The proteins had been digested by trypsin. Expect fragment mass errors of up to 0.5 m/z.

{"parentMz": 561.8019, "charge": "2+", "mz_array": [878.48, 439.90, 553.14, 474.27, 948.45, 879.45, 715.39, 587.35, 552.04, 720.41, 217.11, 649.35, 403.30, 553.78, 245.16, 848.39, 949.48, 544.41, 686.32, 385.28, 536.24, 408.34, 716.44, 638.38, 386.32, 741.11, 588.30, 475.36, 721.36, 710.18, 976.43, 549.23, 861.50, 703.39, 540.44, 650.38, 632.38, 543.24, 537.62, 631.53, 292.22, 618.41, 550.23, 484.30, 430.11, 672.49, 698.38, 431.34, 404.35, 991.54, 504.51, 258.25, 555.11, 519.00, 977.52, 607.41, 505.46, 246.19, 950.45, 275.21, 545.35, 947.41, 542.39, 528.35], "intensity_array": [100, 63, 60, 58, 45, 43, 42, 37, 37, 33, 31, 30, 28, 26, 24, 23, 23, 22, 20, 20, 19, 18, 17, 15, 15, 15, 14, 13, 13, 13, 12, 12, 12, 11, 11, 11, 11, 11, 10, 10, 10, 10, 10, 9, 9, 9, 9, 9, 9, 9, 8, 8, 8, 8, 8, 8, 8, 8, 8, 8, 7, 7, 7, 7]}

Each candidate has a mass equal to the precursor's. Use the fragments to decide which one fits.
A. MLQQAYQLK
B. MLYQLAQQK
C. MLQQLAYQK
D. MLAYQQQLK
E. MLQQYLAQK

Answer: B

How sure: firm, 99%
Fragment ions:
m/z 217.11: a(2)+
m/z 245.16: b(2)+
m/z 275.21: y(2)+
m/z 385.28: y(3)-H2O+
m/z 403.30: y(3)+
m/z 404.35: y(3)+ M+1
m/z 408.34: b(3)+
m/z 439.90: y(7)++
m/z 474.27: y(4)+
m/z 475.36: y(4)+ M+1
m/z 536.24: b(4)+
m/z 553.14: prec-H2O++
m/z 587.35: y(5)+
m/z 588.30: y(5)+ M+1
m/z 632.38: b(5)-NH3+
m/z 649.35: b(5)+
m/z 650.38: b(5)+ M+1
m/z 698.38: y(6)-NH3+
m/z 703.39: b(6)-NH3+
m/z 715.39: y(6)+
m/z 716.44: y(6)+ M+1
m/z 720.41: b(6)+
m/z 721.36: b(6)+ M+1
m/z 848.39: b(7)+
m/z 878.48: y(7)+
m/z 879.45: y(7)+ M+1
m/z 976.43: b(8)+
m/z 977.52: b(8)+ M+1
m/z 991.54: y(8)+